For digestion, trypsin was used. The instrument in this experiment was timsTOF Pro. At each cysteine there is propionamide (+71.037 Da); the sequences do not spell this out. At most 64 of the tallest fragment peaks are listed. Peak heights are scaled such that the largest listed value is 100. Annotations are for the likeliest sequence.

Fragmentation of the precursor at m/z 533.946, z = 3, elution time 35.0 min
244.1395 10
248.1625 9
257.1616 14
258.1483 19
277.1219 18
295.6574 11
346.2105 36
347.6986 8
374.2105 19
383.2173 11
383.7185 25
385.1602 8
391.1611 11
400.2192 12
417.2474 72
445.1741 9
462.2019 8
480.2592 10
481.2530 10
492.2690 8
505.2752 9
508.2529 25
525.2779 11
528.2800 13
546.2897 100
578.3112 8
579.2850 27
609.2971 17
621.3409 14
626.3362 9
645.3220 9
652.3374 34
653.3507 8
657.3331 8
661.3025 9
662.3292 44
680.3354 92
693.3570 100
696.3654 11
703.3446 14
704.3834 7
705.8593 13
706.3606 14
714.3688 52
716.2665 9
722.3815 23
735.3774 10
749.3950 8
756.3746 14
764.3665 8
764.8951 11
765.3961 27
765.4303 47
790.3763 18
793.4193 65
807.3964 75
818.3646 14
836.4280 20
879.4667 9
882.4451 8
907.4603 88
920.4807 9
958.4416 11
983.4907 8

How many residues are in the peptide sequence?
Number of residues: 14.

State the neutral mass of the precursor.
M = (m/z − 1.00728) × 3 = 1598.816 Da.

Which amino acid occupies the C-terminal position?
K, lysine.

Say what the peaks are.
346.21 y3
417.25 y4
546.29 y5
693.36 y6
807.40 y7
920.48 y8
714.37 y12++
764.90 y13++
579.29 b5
680.34 b6
793.42 b7
907.46 b8
257.16 y2-H2O
258.15 y2-NH3
400.22 y4-NH3
528.28 y5-H2O
790.38 y7-NH3
705.86 y12-NH3++
756.37 y13-NH3++
662.33 b6-H2O
652.34 a6
765.43 a7
879.47 a8
244.14 internal-SR
391.16 internal-NFE
462.20 internal-NFEA
508.25 internal-TSRY
706.36 y12-NH3++ isotope

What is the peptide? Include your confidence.
* ATSRYTLNFEAAQK: 99%

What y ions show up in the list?
y3, y4, y5, y6, y7, y8, y12 and y13.